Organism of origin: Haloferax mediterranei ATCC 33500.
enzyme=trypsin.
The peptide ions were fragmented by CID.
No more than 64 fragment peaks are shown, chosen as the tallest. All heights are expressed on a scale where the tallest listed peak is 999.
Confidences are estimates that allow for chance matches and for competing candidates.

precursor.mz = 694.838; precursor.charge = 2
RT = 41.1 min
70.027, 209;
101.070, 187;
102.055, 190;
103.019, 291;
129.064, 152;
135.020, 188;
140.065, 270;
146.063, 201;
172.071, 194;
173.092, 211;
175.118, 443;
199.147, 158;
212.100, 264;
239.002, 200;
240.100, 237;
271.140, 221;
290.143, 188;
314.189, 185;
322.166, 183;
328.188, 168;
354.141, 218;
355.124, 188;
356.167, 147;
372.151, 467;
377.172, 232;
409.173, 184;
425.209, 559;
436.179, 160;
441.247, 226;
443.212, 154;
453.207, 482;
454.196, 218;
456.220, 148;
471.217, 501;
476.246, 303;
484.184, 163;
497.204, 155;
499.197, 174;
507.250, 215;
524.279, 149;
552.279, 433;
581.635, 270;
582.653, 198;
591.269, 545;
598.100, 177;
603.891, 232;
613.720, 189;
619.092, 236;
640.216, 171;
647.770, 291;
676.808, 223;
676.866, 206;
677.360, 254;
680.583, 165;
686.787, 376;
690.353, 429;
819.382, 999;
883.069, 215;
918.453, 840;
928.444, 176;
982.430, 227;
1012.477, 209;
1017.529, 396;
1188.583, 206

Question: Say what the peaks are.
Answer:
internal AG-CO 101.07
a1 102.06
internal AG 129.06
internal GN 172.07
a2 173.09
y1 175.12
b3-H2O 240.10
internal GNV 271.14
y2 290.14
internal VVE 328.19
b4-H2O 354.14
b4-NH3 355.12
b4 372.15
y3 377.17
internal VEVD 443.21
b5-H2O 453.21
b5-NH3 454.20
b5 471.22
y4 476.25
b6-H2O 552.28
y5 591.27
y6 690.35
y7 819.38
y8 918.45
b10 1012.48
y9 1017.53
y11 1188.58

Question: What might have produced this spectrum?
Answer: EAGNVVEVDVSDR
ID confidence: very strong

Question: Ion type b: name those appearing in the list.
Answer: b4, b5 and b10.